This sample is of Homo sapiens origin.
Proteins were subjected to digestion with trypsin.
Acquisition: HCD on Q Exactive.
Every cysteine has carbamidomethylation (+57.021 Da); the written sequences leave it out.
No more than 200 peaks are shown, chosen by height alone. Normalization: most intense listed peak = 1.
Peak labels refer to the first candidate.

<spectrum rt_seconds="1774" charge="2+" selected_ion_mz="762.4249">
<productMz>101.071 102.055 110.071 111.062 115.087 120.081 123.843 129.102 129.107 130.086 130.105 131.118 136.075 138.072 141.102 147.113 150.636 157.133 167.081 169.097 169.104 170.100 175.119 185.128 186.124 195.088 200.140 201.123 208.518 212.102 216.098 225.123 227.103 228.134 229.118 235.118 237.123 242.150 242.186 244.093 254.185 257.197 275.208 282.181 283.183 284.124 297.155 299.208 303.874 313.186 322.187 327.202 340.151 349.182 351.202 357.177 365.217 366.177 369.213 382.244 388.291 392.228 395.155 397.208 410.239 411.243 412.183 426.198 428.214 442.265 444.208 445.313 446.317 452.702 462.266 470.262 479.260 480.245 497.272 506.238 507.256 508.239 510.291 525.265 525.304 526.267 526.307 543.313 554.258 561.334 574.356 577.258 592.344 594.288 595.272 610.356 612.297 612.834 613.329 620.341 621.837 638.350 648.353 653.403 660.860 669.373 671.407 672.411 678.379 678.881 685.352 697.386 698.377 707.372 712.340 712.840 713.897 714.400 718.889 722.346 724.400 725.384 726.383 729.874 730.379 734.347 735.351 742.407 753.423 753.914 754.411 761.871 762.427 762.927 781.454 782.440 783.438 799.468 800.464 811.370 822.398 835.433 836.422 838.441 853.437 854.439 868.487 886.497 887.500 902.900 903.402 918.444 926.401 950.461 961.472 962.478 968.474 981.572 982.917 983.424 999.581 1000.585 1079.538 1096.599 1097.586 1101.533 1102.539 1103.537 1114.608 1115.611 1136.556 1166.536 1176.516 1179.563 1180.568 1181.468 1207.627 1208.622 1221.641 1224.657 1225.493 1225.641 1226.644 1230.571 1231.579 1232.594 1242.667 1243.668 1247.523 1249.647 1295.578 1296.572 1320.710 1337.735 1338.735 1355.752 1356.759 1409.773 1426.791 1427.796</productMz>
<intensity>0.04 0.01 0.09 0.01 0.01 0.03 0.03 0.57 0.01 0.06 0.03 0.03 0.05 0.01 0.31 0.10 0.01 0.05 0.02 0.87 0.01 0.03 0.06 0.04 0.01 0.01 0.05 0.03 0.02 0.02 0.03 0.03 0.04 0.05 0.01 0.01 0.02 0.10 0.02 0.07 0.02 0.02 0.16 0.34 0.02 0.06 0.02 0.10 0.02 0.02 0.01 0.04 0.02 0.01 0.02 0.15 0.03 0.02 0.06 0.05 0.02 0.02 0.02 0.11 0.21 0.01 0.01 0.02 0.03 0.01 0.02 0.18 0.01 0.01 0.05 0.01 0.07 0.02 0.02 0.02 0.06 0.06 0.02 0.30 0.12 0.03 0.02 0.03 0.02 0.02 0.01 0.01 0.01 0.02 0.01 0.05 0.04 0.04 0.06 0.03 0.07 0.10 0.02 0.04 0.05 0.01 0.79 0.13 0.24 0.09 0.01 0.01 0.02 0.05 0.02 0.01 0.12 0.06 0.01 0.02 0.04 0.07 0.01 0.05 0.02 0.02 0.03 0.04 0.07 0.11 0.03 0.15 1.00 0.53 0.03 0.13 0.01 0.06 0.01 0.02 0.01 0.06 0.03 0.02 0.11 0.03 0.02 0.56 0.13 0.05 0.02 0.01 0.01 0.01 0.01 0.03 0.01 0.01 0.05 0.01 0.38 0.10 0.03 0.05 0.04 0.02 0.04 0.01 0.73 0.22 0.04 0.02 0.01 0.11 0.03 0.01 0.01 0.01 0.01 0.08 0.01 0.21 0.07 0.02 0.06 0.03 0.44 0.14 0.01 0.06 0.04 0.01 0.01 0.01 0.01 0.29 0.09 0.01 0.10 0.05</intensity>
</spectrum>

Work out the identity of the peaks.
y1 = 147.113, y2 = 275.208, y3 = 388.291, y4 = 445.313, y5 = 574.356, y6 = 671.407, y7 = 799.468, y8 = 886.497, y9 = 999.581, y10 = 1114.608, y11 = 1242.667, y11++ = 621.837, y12 = 1355.752, y12++ = 678.379, y13 = 1426.791, y13++ = 713.897, b2 = 169.097, b3 = 282.181, b4 = 410.239, b5 = 525.265, b6 = 638.350, b7 = 725.384, b8 = 853.437, b10 = 1079.538, b11 = 1136.556, b12 = 1249.647, y1-H2O = 129.102, y1-NH3 = 130.086, y2-H2O = 257.197, y6-H2O = 653.403, y7-H2O = 781.454, y7-NH3 = 782.440, y8-H2O = 868.487, y9-H2O = 981.572, y10-H2O = 1096.599, y10-NH3 = 1097.586, y11-H2O = 1224.657, y11-NH3 = 1225.641, y11-H2O++ = 612.834, y11-NH3++ = 613.329, y12-H2O = 1337.735, y12-H2O++ = 669.373, y13-NH3 = 1409.773, b4-H2O = 392.228, b5-H2O = 507.256, b5-NH3 = 508.239, b6-H2O = 620.341, b7-H2O = 707.372, b8-H2O = 835.433, b8-NH3 = 836.422, a2 = 141.102, a3 = 254.185, a4 = 382.244, a5 = 497.272, a6 = 610.356, a7 = 697.386, a12 = 1221.641, parent-H2O++ = 753.423, parent-NH3++ = 753.914, parent++ = 762.427, AL-CO internal = 157.133, AL internal = 185.128, LS internal = 201.123, SQ internal = 216.098, PE internal = 227.103, DL internal = 229.118, LQ internal = 242.150, LK internal = 242.186, QD internal = 244.093, PEG internal = 284.124, GLK internal = 299.208, ALQ internal = 313.186, LQD internal = 357.177, PEGL internal = 397.208, QPEG internal = 412.183, ALQD internal = 428.214, QDLS internal = 444.208, LQDL internal = 470.262, PEGLK internal = 525.304, Imm-Q = 101.071, Imm-E = 102.055, y1-H2O iso1 = 130.105, b2 iso1 = 170.100, b3 iso1 = 283.183, b4 iso1 = 411.243, y4 iso1 = 446.317, b5 iso1 = 526.267, PEGLK internal iso1 = 526.307, y6 iso1 = 672.411, y12++ iso1 = 678.881, y13++ iso1 = 714.400, b7 iso1 = 726.383, parent-NH3++ iso1 = 754.411, parent++ iso1 = 762.927, y7-NH3 iso1 = 783.438, y7 iso1 = 800.464, b8 iso1 = 854.439, y8 iso1 = 887.500, y9 iso1 = 1000.585, y10 iso1 = 1115.611, y11-NH3 iso1 = 1226.644, y11 iso1 = 1243.668, y12-H2O iso1 = 1338.735, y12 iso1 = 1356.759, y13 iso1 = 1427.796

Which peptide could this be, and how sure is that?
1) PALQDLSQPEGLKK | firm

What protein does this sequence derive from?
Methionine synthase (MTR, Q99707), residues 3 to 16.

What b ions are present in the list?
b2, b3, b4, b5, b6, b7, b8, b10, b11 and b12.

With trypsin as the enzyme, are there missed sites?
Uncut after K13; total 1.